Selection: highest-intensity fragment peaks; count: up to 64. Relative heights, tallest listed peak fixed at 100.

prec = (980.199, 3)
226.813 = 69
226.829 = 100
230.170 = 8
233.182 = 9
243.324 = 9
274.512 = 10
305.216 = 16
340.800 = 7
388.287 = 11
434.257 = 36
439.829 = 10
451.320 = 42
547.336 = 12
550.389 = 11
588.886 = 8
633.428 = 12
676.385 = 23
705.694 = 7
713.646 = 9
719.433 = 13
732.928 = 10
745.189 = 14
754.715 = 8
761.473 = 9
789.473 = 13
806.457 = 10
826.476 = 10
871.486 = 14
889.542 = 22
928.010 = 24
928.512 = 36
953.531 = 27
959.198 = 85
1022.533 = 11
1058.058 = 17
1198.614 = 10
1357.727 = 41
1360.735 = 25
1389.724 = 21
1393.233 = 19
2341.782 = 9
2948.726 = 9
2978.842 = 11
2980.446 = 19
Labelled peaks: 451.32 y1+ | 550.39 y2+ | 953.53 y6+ | 1198.61 y8+ | 434.26 b1+ | 547.34 b2+ | 676.39 b3+ | 789.47 b4+ | 732.93 b7++ | 806.46 b8++ | 928.01 b10++ | 633.43 y3-CH4SO+ | 889.54 y6-CH4SO+ | 761.47 a4+ | 305.22 intact tag | 928.51 b10++ 13C
Sequence: [TMTpro]-EIELENK[TMTpro]FENMGAQM[Oxidation]VK[TMTpro], near certain
PTMs: a TMTpro tag on the N-terminus, a TMTpro tag on K7, oxidation on M15 and a TMTpro tag on K17 | Chemical formula: C110[13C]21H215N25[15N]6O39S2 | Matched intensity: 35% | Backbone bonds with an ion: 11 of 16 | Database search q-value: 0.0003 | From protein: Chaperonin GroEL (groEL, Q6MRI1) | Residues: 58-74 | Species: Bdellovibrio bacteriovorus | Observed mass: 2937.575 Da | Order taken from the database: E5-K7, G12-M15

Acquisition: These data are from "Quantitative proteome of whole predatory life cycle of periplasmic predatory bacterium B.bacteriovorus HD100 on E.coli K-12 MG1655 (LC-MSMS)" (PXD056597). The sample under study is from Bdellovibrio bacteriovorus HD100. Recorded for this sample: strain: HD100 and K-12 MG1655; material: cell pellet; genotype: wild type; medium: Ca/HEPES buffer. Enzymatic digestion was performed using trypsin. What were the spectra measured on? Orbitrap Fusion Lumos.